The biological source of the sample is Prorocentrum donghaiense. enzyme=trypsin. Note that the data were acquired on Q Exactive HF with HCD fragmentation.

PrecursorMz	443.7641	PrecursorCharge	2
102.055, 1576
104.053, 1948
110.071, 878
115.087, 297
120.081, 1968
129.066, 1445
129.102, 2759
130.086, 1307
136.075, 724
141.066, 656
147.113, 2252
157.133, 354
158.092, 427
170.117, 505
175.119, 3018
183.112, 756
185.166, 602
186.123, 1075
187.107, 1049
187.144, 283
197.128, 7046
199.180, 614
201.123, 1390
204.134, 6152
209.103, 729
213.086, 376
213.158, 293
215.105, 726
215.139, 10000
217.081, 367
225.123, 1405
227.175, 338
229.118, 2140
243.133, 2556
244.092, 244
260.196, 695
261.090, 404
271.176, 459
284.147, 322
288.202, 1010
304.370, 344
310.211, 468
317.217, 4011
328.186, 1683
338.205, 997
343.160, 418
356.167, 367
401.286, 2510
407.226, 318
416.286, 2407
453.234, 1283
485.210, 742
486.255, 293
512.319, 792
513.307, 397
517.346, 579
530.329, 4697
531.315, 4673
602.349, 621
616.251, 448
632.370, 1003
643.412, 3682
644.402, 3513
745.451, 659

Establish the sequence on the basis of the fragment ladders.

The precursor ion at m/z 443.7641 carries charge 2+, so its neutral mass is 885.514 Da.

From the C-terminus, the y series, with water plus one proton (19.018) as its origin:
y1 147.113: +128.095 = K
y2 204.134: +57.021 = G
y3 317.217: +113.083 = L/I
y4 416.286: +99.069 = V
y5 531.315: +115.029 = D
y6 644.402: +113.087 = L/I
Last y ion to whole peptide (MH+): 242.12 = possibly E + L/I, or K + N, or N + Q

These steps get as far as [242.12]LDVLGK, leaving the gaps open. L = Leu or Ile.

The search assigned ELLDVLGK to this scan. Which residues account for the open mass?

242.12: EL, 242.127 by calculation
Its calculated mass is 885.517 Da, and the precursor gives 885.514.

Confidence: very high
Ion assignments:
102.06: a1
129.10: y1-H2O
130.09: y1-NH3
147.11: y1
185.17: internal VL-CO
186.12: y2-H2O
187.11: y2-NH3
199.18: internal LL-CO
201.12: internal LD-CO
204.13: y2
213.16: internal VL
215.14: a2
225.12: b2-H2O
227.18: internal LL
229.12: internal LD
243.13: b2
317.22: y3
328.19: internal LDV
338.21: b3-H2O
416.29: y4
453.23: b4-H2O
513.31: y5-H2O
531.32: y5
644.40: y6